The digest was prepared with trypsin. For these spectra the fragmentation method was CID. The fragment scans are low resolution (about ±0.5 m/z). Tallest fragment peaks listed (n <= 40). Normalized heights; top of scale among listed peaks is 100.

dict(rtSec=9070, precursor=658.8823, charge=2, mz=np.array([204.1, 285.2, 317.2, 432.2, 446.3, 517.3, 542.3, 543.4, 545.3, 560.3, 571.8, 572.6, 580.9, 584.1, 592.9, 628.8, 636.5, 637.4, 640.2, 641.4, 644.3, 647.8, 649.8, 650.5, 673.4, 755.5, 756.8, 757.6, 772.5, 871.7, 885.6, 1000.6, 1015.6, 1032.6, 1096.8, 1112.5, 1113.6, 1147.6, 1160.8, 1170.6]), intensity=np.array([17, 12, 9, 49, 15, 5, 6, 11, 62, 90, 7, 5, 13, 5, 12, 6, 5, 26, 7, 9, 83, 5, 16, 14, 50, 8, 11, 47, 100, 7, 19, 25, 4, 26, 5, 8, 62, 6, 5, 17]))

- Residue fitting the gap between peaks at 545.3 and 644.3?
  The separation is 99.0, consistent with valine (V) at residue mass 99.1.

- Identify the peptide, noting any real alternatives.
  {"[Carbamyl]-IQFIVLNELGK": "90%"}

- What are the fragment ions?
  * 772.5 = y7
* 560.3 = y5
* 644.3 = b5
* 1113.6 = b9
* 545.3 = b4
* 673.4 = y6
* 432.2 = b3
* 757.6 = b6
* 1032.6 = y9
* 1000.6 = b8
* 885.6 = y8
* 1170.6 = b10
* 204.1 = y2
* 649.8 = precursor-H2O²⁺
* 446.3 = y4
* 580.9 = y10²⁺
* 285.2 = b2
* 543.4 = y5-NH3
* 317.2 = y3
* 755.5 = y7-NH3
* 571.8 = y10-H2O²⁺
* 871.7 = b7
* 542.3 = y5-H2O
* 517.3 = a4
* 1160.8 = y10
* 1015.6 = y9-NH3

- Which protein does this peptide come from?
  3-dehydroquinate synthase (aroB, P31102), residues 328 to 338.

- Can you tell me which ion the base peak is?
  The annotation at m/z 772.5 is y7, which stands for the last 7 residues (VLNELGK), charge 1+.

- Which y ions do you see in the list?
  y2, y3, y4, y5, y6, y7, y8, y9 and y10.